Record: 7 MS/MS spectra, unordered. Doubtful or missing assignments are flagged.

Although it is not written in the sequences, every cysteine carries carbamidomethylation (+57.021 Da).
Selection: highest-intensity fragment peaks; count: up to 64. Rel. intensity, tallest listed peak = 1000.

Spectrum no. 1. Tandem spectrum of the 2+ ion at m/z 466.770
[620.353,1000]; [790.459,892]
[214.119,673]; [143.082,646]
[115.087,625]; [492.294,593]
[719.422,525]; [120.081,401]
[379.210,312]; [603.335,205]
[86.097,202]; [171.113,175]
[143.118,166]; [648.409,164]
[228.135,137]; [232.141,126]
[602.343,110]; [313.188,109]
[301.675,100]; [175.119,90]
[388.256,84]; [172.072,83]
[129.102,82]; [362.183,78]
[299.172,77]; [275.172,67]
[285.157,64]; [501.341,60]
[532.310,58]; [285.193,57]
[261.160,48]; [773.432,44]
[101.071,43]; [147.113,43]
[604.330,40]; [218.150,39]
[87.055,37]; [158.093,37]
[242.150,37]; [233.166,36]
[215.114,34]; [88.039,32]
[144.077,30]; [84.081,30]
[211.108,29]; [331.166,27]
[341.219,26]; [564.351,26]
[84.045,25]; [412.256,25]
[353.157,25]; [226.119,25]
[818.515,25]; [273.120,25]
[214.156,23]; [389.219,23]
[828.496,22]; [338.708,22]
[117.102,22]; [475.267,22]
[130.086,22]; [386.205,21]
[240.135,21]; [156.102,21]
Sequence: [Acetyl]-VAVQIFGR via the M+1 peak
Assignment confidence: 90%
Modified residues: acetylation on the N-terminus
Annotated peaks: 620.353 [y5], 790.459 [y7], 492.294 [y4], 719.422 [y6], 120.081 [Imm-F], 379.210 [y3], 86.097 [Imm-L/I], 171.113 [AV internal], 143.118 [AV-CO internal], 228.135 [VQ internal], 232.141 [y2], 175.119 [y1], 362.183 [y3-NH3], 299.172 [AVQ internal], 261.160 [IF internal], 773.432 [y7-NH3], 101.071 [Imm-Q], 158.093 [y1-NH3], 242.150 [QI internal], 233.166 [IF-CO internal], 215.114 [y2-NH3], 341.219 [VQI internal], 84.045 [Imm-Q-NH3], 412.256 [AVQI internal], 214.156 [QI-CO internal], 389.219 [QIF internal], 475.267 [y4-NH3]

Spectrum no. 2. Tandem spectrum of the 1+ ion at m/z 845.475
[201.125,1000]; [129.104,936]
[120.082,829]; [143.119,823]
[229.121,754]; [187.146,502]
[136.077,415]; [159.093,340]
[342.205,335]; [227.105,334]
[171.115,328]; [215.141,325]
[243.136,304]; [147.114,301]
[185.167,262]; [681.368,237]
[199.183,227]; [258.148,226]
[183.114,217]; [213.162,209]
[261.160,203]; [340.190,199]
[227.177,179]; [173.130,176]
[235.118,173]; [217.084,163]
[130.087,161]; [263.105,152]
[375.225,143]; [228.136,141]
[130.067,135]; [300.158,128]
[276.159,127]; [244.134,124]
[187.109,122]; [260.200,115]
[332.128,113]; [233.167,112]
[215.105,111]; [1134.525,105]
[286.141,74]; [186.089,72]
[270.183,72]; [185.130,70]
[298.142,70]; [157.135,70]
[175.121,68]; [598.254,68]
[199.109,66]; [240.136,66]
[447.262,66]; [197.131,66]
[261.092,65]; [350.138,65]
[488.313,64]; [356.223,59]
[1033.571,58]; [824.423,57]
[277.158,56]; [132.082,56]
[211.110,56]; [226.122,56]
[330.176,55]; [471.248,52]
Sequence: none found

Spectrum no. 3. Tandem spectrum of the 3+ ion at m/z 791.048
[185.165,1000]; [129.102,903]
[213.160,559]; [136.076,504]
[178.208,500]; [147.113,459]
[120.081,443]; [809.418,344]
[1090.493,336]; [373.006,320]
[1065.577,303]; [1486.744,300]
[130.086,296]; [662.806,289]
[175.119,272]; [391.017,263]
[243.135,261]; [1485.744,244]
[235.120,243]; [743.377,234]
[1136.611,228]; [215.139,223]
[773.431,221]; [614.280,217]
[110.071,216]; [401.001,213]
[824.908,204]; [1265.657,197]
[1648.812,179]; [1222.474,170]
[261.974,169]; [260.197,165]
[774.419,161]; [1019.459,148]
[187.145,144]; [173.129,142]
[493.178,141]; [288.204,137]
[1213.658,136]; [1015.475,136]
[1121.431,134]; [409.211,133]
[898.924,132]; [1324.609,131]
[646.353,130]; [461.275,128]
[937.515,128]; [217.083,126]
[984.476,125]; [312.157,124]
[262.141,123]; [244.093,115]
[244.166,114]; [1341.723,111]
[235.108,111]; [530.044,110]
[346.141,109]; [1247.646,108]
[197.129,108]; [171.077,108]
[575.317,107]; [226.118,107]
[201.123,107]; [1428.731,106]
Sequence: VLESFM[Oxidation]YGYEAGAKYANSNIK
Assignment confidence: 99%
Modified residues: oxidation on M6
Annotated peaks: 185.165 [a2], 129.102 [y1-H2O], 213.160 [b2], 136.076 [Imm-Y], 147.113 [y1], 120.081 [Imm-F], 809.418 [y7], 1065.577 [y10], 1486.744 [y14 13C], 130.086 [y1-NH3], 243.135 [LE internal], 1485.744 [y14], 743.377 [y14 2+], 1136.611 [y11], 215.139 [LE-CO internal], 824.908 [y15 2+], 1265.657 [y12], 1648.812 [y15], 260.197 [y2], 1015.475 [y18 2+], 898.924 [b16 2+], 646.353 [y6], 461.275 [y4], 937.515 [y8], 217.083 [ES internal], 235.108 [SF internal], 1247.646 [y12-H2O], 575.317 [y5], 1428.731 [y13]

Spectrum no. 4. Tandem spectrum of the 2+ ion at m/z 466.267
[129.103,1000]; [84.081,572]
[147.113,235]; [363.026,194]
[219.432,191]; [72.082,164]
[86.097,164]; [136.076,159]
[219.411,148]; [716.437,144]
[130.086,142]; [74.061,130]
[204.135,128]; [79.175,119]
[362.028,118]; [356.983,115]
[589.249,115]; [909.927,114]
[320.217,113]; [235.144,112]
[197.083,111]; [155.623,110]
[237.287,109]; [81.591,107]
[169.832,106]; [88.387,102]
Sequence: unknown

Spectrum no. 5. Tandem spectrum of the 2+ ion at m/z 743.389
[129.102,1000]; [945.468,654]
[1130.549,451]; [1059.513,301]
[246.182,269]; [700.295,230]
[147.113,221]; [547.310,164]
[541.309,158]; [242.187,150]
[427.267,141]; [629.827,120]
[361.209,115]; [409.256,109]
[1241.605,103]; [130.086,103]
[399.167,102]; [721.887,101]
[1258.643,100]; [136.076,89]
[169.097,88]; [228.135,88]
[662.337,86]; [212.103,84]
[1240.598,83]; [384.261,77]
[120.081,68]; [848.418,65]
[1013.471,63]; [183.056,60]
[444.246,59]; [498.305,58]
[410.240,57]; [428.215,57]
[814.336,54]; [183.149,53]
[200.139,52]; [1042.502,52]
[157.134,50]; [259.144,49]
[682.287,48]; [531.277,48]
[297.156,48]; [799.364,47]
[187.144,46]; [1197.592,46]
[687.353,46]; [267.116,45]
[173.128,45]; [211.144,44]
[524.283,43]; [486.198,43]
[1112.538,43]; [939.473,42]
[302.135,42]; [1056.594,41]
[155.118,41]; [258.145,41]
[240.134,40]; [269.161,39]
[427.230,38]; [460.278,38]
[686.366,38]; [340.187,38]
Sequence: [Acetyl]-ALKANPWDSVDVK via the M+1 peak
Assignment confidence: 90%
Modified residues: acetylation on the N-terminus
Annotated peaks: 129.102 [y1-H2O], 945.468 [y8], 1130.549 [y10], 1059.513 [y9], 246.182 [y2], 700.295 [PWDSVD internal], 147.113 [y1], 547.310 [y5], 242.187 [LK internal], 427.267 [LKAN internal], 629.827 [y11 2+], 361.209 [y3], 130.086 [y1-NH3], 399.167 [PWD internal], 1258.643 [y11], 662.337 [y6], 212.103 [NP internal], 848.418 [y7], 200.139 [KA internal], 486.198 [PWDS internal], 1112.538 [y10-H2O], 302.135 [DSV internal], 460.278 [y4], 686.366 [y12 2+]

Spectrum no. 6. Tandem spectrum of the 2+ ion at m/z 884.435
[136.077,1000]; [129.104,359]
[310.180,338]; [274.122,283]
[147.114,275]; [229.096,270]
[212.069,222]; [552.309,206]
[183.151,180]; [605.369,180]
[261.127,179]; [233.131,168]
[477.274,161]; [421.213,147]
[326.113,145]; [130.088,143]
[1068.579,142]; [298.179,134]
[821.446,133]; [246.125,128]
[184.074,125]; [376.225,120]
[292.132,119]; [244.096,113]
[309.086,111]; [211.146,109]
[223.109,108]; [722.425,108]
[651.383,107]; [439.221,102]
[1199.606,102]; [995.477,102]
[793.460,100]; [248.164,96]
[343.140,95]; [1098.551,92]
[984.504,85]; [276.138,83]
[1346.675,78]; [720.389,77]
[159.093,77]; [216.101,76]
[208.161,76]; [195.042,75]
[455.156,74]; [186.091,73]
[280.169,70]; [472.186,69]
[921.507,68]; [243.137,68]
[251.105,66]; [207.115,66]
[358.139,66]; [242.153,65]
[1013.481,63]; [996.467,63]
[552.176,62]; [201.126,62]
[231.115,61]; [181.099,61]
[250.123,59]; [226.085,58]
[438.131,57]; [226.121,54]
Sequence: NNNEN[Deamidated]LFQAAVLEYK
Assignment confidence: 75%
Other contenders: NNNENLFQAAVLEYK via the M+1 peak (confidence 20%)
Annotated peaks, taking the likeliest candidate: 136.077 [Imm-Y], 129.104 [y1-H2O], 310.180 [y2], 147.114 [y1], 229.096 [b2], 212.069 [b2-NH3], 552.309 [y4], 421.213 [y3-H2O], 326.113 [b3-NH3], 130.088 [y1-NH3], 1068.579 [y9], 244.096 [NE internal], 722.425 [y6], 651.383 [y5], 439.221 [y3], 793.460 [y7], 343.140 [b3], 276.138 [FQ internal], 216.101 [NE-CO internal], 455.156 [b4-NH3], 472.186 [b4], 921.507 [y8], 243.137 [LE internal], 358.139 [NNE internal], 242.153 [AAV internal], 226.085 [NE-H2O internal]

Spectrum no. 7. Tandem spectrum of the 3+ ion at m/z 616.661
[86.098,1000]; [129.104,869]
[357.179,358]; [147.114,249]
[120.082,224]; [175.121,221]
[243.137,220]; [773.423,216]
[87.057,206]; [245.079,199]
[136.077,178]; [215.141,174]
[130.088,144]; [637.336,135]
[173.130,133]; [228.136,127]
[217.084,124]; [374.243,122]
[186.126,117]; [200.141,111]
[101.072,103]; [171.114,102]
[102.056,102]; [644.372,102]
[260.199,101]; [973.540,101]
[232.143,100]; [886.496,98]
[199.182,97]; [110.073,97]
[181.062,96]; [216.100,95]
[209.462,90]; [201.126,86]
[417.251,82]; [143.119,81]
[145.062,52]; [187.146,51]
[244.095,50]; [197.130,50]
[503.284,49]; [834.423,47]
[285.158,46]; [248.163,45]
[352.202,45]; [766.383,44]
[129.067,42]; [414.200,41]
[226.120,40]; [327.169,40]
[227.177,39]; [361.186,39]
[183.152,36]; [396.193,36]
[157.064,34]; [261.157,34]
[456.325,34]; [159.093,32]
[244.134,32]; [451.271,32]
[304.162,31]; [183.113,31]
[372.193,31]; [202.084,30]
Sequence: unassigned

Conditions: The sample derives from Borreliella burgdorferi.